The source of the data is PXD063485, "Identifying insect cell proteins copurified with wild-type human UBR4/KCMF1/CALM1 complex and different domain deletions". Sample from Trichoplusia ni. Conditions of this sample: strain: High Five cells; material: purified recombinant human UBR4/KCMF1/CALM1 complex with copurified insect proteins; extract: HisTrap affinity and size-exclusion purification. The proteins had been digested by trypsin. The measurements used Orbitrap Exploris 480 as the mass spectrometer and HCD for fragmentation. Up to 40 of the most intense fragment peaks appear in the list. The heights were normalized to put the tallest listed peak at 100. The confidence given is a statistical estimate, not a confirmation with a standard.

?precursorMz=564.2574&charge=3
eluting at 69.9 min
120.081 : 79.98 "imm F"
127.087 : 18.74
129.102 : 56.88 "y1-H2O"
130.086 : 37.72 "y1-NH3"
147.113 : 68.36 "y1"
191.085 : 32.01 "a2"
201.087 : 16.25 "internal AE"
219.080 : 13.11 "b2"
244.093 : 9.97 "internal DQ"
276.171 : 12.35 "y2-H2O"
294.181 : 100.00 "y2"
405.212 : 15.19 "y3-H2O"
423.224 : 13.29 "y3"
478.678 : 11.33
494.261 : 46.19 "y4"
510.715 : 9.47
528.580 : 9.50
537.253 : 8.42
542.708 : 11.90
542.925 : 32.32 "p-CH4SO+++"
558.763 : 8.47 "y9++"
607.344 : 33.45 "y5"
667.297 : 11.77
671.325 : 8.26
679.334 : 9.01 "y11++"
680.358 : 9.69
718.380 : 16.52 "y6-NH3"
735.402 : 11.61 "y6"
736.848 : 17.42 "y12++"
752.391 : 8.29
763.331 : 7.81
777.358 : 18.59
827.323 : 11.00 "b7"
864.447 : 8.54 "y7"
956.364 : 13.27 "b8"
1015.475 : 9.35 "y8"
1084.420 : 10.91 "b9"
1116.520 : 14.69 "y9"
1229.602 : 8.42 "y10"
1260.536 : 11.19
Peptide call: M[Oxidation]ADQLTEEQIAEFK plus a sodium ion in place of a proton (+21.982 Da), site not determined
Match probability: 90%
Measured neutral mass: 1689.750 Da